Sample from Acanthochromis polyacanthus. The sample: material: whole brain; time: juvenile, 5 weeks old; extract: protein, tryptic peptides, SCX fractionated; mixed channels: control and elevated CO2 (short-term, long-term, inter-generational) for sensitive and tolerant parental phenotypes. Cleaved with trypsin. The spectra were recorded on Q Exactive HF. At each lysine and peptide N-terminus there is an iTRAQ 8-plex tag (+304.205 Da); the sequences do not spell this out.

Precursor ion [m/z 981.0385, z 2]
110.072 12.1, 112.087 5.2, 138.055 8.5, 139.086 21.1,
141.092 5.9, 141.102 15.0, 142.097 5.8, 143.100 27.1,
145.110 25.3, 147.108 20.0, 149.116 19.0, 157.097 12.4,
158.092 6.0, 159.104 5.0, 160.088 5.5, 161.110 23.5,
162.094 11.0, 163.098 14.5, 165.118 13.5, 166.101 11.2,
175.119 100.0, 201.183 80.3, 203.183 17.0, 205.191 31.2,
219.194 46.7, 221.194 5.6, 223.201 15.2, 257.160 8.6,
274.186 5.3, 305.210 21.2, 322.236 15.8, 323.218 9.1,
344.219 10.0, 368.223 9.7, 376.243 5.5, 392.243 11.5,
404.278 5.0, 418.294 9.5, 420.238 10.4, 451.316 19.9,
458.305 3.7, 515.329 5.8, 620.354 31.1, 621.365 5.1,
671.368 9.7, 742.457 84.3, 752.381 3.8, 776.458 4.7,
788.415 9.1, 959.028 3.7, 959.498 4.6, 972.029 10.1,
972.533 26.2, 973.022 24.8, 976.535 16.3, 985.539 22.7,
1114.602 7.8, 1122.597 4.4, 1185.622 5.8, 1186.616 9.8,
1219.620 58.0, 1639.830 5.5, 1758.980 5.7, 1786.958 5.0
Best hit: SLDRAEAGDNLGALVR [99%]
Modified residues: only the fixed ones
Chemical formula: C75[13C]7H141N26[15N]O28
Explained intensity: 43%
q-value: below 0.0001
Species: Acanthochromis polyacanthus
Observed mass: 1960.062 Da
Fragment annotation:
110.072 12.1 [n/a], 112.087 5.2 [R-NH3 immonium], 138.055 8.5 [n/a], 139.086 21.1 [n/a],
141.092 5.9 [n/a], 141.102 15.0 [n/a], 142.097 5.8 [n/a], 143.100 27.1 [n/a],
145.110 25.3 [n/a], 147.108 20.0 [n/a], 149.116 19.0 [n/a], 157.097 12.4 [n/a],
158.092 6.0 [y1-NH3], 159.104 5.0 [n/a], 160.088 5.5 [n/a], 161.110 23.5 [n/a],
162.094 11.0 [n/a], 163.098 14.5 [n/a], 165.118 13.5 [n/a], 166.101 11.2 [n/a],
175.119 100.0 [y1], 201.183 80.3 [n/a], 203.183 17.0 [n/a], 205.191 31.2 [n/a],
219.194 46.7 [n/a], 221.194 5.6 [n/a], 223.201 15.2 [n/a], 257.160 8.6 [y2-NH3],
274.186 5.3 [y2], 305.210 21.2 [tag ion], 322.236 15.8 [n/a], 323.218 9.1 [n/a],
344.219 10.0 [n/a], 368.223 9.7 [n/a], 376.243 5.5 [n/a], 392.243 11.5 [b1],
404.278 5.0 [n/a], 418.294 9.5 [n/a], 420.238 10.4 [y8-H2O(2+)], 451.316 19.9 [n/a],
458.305 3.7 [y4], 515.329 5.8 [y5], 620.354 31.1 [b3], 621.365 5.1 [n/a],
671.368 9.7 [y13(2+)], 742.457 84.3 [y7], 752.381 3.8 [b12(2+)], 776.458 4.7 [b4],
788.415 9.1 [n/a], 959.028 3.7 [n/a], 959.498 4.6 [b6-NH3], 972.029 10.1 [parent-H2O(2+)],
972.533 26.2 [parent-NH3(2+)], 973.022 24.8 [n/a], 976.535 16.3 [b6], 985.539 22.7 [y10],
1114.602 7.8 [n/a], 1122.597 4.4 [n/a], 1185.622 5.8 [y12], 1186.616 9.8 [n/a],
1219.620 58.0 [b9], 1639.830 5.5 [n/a], 1758.980 5.7 [n/a], 1786.958 5.0 [b15]